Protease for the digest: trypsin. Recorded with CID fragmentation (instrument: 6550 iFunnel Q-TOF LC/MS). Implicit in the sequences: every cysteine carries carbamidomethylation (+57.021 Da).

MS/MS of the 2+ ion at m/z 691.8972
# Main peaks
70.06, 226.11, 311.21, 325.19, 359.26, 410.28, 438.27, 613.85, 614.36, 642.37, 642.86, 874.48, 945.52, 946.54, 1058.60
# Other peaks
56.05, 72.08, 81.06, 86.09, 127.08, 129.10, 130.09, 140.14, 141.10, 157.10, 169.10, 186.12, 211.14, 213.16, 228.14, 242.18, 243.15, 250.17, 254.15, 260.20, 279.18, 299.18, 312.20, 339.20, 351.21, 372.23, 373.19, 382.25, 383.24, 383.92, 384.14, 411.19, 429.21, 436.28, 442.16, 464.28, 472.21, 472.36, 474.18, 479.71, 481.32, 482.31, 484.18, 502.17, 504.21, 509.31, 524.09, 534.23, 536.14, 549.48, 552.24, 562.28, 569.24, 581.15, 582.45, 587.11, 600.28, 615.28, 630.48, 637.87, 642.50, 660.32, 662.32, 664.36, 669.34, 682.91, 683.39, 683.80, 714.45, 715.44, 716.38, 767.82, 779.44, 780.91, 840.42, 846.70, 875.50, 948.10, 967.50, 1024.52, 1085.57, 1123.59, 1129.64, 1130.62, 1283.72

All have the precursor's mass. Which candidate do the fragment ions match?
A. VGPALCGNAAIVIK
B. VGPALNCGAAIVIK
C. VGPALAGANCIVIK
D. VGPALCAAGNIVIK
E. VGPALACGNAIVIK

E, i.e. VGPALACGNAIVIK.

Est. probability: 0.99
What each peak is: {"imm P": 70.06, "imm V": 72.08, "imm L/I": 86.09, "int. PA-CO": 141.10, "b2": 157.10, "int. PA": 169.10, "int. IV": 213.16, "b3": 254.15, "y2": 260.20, "b4": 325.19, "int. GPAL": 339.20, "y3": 359.26, "a5": 410.28, "b5": 438.27, "y4": 472.36, "b6": 509.31, "y12++": 613.85, "y13++": 642.37, "b7": 669.34, "precursor-NH3++": 683.39, "y7": 714.45, "b9": 840.42, "y8": 874.48, "y9": 945.52, "b11": 1024.52, "y10": 1058.60, "b12": 1123.59, "y11": 1129.64, "y13": 1283.72}